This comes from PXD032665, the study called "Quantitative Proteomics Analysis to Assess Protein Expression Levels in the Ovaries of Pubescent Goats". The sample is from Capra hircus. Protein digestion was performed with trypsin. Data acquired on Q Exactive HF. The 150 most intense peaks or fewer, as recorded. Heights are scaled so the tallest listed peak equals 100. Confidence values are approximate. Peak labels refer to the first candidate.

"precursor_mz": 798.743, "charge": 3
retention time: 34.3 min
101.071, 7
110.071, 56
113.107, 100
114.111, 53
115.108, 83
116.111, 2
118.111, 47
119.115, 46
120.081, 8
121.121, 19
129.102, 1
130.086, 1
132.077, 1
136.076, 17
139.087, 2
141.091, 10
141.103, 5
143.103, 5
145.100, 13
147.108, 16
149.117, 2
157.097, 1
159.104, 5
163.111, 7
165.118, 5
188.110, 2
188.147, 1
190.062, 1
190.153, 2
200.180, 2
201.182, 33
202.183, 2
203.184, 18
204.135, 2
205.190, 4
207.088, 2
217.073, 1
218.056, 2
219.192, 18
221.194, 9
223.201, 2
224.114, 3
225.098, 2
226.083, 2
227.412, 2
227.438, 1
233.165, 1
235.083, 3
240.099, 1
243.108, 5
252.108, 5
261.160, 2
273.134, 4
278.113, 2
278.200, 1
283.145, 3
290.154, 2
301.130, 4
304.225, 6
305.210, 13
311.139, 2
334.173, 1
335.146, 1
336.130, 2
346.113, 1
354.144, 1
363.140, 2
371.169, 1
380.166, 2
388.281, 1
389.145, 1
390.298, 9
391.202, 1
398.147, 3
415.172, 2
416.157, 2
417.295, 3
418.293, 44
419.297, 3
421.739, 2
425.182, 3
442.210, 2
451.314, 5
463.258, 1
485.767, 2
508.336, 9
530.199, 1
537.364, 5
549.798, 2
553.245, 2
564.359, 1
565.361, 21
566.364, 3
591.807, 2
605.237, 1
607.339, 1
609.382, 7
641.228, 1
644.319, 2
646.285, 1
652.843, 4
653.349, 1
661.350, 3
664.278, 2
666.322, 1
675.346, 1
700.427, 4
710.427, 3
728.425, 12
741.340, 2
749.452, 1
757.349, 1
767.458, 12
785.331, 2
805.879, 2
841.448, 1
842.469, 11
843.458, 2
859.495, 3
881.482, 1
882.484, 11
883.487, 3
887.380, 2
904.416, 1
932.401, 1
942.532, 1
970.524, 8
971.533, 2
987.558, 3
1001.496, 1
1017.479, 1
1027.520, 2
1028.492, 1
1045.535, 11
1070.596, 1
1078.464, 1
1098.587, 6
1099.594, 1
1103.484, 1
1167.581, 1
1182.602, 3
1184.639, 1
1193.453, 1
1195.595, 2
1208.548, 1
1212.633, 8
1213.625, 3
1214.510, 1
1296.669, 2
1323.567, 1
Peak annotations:
101.071  Q immonium
110.071  H immonium
113.107  reporter ion
114.111  reporter ion
115.108  reporter ion
116.111  reporter ion
118.111  reporter ion
119.115  reporter ion
121.121  reporter ion
136.076  Y immonium
224.114  internal-NH-CO
243.108  internal-NQ
252.108  internal-NH
273.134  internal-HY-CO
278.113  internal-YN
283.145  internal-FY-CO
301.130  internal-HY
305.210  whole tag
311.139  internal-FY
371.169  internal-NQQ
380.166  internal-QNH
390.298  a1
415.172  internal-NHY
416.157  internal-HYD
418.293  b1
419.297  b1 isotope
425.182  internal-FYN
451.314  y1
508.336  y2
530.199  internal-NHYD
537.364  a2
565.361  b2
566.364  b2 isotope
591.807  y8 2+
609.382  y3
675.346  b8 2+
700.427  a3
710.427  y4
728.425  b3
749.452  y5-H2O
767.458  y5
805.879  b10-NH3 2+
842.469  b4
882.484  y6
883.487  y6 isotope
942.532  a5
970.524  b5
971.533  b5 isotope
1027.520  y7-H2O
1045.535  y7
1070.596  a6
1098.587  b6
1099.594  b6 isotope
1182.602  y8
1184.639  a7
1195.595  b7-NH3
1212.633  b7
1296.669  y9
ID: (itraq8)-IFYNQQNHYDGTTGK(itraq8)
Assignment confidence: 99%
Other possibilities: n/a
Formula: C93[13C]14H160N28[15N]2O32; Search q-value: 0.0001; Observed mass: 2393.207 Da; Residues the ladder does not order: none